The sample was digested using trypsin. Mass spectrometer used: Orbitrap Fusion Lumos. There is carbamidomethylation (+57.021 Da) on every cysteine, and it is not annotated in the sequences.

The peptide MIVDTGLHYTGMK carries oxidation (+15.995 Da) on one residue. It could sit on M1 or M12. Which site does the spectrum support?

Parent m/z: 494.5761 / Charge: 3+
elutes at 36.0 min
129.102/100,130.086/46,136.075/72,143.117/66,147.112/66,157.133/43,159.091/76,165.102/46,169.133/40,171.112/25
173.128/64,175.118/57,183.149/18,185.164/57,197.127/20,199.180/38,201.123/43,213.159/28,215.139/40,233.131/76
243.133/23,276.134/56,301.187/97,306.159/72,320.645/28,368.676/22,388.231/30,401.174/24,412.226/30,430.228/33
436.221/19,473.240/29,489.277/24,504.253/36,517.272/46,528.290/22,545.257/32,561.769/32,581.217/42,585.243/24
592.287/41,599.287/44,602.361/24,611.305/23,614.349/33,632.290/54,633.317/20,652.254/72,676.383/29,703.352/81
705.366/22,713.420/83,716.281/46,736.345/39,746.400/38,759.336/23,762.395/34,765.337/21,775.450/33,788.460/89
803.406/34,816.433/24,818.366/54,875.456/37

The modification resides on M1; written in full, M[Oxidation]IVDTGLHYTGMK. A modification at M1 accounts for y9++ at 504.253, y10++ at 561.769 and y6 at 736.345, whereas one at M12 does not.

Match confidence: firm
Assignments:
129.102: y1-H2O
130.086: y1-NH3
136.075: Y immonium
147.112: y1
197.127: b2-CH4SO
233.131: a2
368.676: y6++
436.221: y4
473.240: precursor-CH4SO+++
504.253: y9++
561.769: y10++
599.287: y5
611.305: y11++
736.345: y6